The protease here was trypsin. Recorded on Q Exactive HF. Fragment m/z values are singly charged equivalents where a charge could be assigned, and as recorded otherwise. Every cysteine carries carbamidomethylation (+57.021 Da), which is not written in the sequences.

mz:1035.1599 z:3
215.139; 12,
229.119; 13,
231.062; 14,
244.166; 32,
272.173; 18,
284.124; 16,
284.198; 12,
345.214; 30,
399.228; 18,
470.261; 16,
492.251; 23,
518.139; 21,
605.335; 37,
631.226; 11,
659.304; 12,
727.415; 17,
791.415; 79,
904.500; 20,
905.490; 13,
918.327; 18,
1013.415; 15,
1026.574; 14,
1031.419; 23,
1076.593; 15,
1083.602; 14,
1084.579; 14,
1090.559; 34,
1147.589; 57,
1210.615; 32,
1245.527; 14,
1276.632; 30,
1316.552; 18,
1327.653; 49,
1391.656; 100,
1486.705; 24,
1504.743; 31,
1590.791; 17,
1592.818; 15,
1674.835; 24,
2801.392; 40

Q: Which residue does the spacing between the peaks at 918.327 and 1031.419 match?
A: The step is 113.092; leucine or isoleucine (L/I) has residue mass 113.084 and matches it.

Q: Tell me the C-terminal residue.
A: It is lysine (K).

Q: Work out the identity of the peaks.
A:
244.17 → y2
345.21 → y3
492.25 → y4
605.34 → y5
791.42 → y6
904.50 → y7
1090.56 → y9
1147.59 → y10
1276.63 → y11
1391.66 → y12
1504.74 → y13
1674.84 → y15
231.06 → b2
518.14 → b5
631.23 → b6
918.33 → b9
1031.42 → b10
1245.53 → b12
1316.55 → b13
727.42 → y6-CH4SO
1327.65 → y12-CH4SO
1084.58 → y20-H2O^2+
1013.42 → b10-H2O
215.14 → internal LT
229.12 → internal DL
284.20 → internal ALV
399.23 → internal DALV

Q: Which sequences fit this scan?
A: DDDGDLTDALVDAIGLIDEGGEIWLM(ox)TPK
Probability: 99%

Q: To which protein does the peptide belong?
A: DUF3052 domain-containing protein (SRIMR7_28270, A0ABY3Z6W5), residues 69 to 97.

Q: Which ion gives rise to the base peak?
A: The ion at m/z 1391.656 is y12, corresponding to the last 12 residues (DEGGEIWLMTPK), charge 1+.

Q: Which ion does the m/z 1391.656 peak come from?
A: m/z 1391.656 = y12; the last 12 residues (DEGGEIWLMTPK), charge 1+.

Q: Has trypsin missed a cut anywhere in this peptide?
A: Zero missed sites.